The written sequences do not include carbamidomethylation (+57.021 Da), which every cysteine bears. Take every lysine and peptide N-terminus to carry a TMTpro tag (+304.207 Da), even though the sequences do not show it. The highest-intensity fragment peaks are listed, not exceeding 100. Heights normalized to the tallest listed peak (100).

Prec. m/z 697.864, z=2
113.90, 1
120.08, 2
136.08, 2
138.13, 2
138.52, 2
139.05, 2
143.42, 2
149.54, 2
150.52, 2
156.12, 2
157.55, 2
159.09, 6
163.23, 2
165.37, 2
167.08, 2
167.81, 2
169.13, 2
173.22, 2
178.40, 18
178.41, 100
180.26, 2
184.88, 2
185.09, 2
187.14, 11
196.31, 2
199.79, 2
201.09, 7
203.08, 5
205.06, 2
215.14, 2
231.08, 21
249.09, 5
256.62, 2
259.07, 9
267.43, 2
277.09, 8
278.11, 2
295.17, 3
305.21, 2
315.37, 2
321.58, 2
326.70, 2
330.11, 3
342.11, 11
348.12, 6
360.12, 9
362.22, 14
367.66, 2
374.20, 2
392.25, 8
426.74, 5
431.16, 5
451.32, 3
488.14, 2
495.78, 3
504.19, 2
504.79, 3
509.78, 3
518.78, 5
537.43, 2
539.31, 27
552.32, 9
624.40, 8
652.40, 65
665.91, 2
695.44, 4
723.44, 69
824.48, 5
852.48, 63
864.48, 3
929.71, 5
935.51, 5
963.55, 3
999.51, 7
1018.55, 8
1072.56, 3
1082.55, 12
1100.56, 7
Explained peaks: 723.44 b4; 652.40 b3; 852.48 b5; 539.31 b2; 231.08 internal M(+15.99)T-H2O; 1082.55 b7-H2O; 187.14 internal TI-CO; 259.07 internal EM(+15.99)-H2O; 624.40 a3; 277.09 internal EM(+15.99); 392.25 b1; 1100.56 b7; 201.09 internal AE; 999.51 b6; 348.12 internal AEM(+15.99); 824.48 a5; 935.51 b6-CH4SO; 249.09 internal M(+15.99)T; 695.44 a4; 330.11 internal AEM(+15.99)-H2O; 295.17 y2; 1072.56 a7; 305.21 cleaved tag; 136.08 Y immonium; 215.14 internal TI; 120.08 F immonium
Possible identities:
1. SFIAEM(+15.99)TIY, 99%
Mods: oxidation on M6
Elemental formula: C58[13C]7H100N10[15N]2O19S
Explained intensity: 56%
Bond coverage: 7 of 8
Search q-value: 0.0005
Peptide ends: one end was not made by the enzyme
Stretches of unproven order: I8-Y9

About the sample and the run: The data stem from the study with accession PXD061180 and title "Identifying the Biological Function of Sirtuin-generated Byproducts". Source species: Homo sapiens. Experimental condition: strain: HCT116; material: cell lysate; extract: soluble fraction after 48-58 °C heat gradient; multiplexed treatments: water control, O-acetyl-ADP-ribose, ADP-ribose, nicotinamide, NAD, AMP (1 mM each). Proteins were proteolysed with trypsin. Fragmentation by HCD; spectra measured on Orbitrap Fusion Lumos.